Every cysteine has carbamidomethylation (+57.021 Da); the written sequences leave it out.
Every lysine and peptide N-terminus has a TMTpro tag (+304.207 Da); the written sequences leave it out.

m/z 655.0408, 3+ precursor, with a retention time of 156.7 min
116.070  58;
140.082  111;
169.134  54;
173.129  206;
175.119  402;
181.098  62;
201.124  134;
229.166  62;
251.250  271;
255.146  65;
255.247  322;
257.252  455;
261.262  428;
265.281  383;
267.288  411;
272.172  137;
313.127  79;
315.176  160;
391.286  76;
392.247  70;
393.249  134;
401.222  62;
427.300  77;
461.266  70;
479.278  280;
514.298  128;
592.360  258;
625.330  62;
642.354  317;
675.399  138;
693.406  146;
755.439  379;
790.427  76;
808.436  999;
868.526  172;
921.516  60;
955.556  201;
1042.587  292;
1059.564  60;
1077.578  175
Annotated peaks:
mz,ion
175.12,y1 +R
272.17,y2 +P
514.30,y4 +IE
642.35,y5 +Q
755.44,y6 +L
868.53,y7 +L
955.56,y8 +S
1042.59,y9 +S
392.25,b1 +S
479.28,b2 +S
592.36,b3 +L
693.41,b4 +T
808.44,b5 +D
921.52,b6 +I
255.15,y2-NH3
625.33,y5-NH3
461.27,b2-H2O
675.40,b4-H2O
790.43,b5-H2O
1077.58,b8-H2O
173.13,internal SL-CO
201.12,internal SL
Proposed sequence: SSLTDISSLLQIEPR
Match probability: 99%
Modifications: only the fixed ones
Precursor error: +2.4 ppm
Explained intensity: 59%
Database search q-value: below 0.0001
Neutral mass: 1962.101 Da
Order taken from the database: I12-E13

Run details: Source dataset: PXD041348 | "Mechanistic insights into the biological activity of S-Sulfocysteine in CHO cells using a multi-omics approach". The analysed material came from Cricetulus griseus. Sample conditions: run type: fraction series; strain: CHO-K1 GS; material: cells; extract: tryptic peptides, high pH reversed-phase fraction; fraction: fraction 3. The peptides result from digestion with trypsin. Instrument used: timsTOF Pro.